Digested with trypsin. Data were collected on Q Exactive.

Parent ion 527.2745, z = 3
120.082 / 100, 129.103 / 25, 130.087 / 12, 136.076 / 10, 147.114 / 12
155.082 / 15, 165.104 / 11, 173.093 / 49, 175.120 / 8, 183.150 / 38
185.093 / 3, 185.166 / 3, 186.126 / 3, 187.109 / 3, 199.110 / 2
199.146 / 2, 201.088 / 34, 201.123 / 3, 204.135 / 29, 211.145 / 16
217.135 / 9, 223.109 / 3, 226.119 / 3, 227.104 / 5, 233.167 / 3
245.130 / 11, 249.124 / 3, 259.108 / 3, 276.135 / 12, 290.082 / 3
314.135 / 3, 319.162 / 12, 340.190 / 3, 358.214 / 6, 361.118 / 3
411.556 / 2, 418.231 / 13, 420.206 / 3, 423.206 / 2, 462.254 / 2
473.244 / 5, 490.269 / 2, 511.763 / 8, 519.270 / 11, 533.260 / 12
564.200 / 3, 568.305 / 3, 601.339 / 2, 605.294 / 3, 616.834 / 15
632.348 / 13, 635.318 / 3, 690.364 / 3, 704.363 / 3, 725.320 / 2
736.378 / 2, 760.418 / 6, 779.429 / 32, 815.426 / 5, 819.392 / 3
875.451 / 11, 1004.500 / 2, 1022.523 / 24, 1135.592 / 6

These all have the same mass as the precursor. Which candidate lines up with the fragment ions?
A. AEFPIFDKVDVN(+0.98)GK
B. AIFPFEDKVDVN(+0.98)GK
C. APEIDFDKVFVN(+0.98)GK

AEFPIFDKVDVN(+0.98)GK, option A.

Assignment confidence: 99%
Matched peaks:
120.082  imm. F
129.103  y1-18
130.087  y1-17
147.114  y1
173.093  a2
183.150  PI-28 internal
186.126  y2-18
187.109  y2-17
201.088  b2
204.135  y2
211.145  PI internal
217.135  FP-28 internal
245.130  FP internal
319.162  y3
358.214  FPI internal
411.556  y11^3
418.231  y4
473.244  PIFD internal
490.269  FDKV internal
511.763  y9^2
533.260  y5
568.305  y10^2
601.339  PIFDK internal
616.834  y11^2
690.364  y12^2
760.418  y7
875.451  y8
1004.500  y9-18
1022.523  y9
1135.592  y10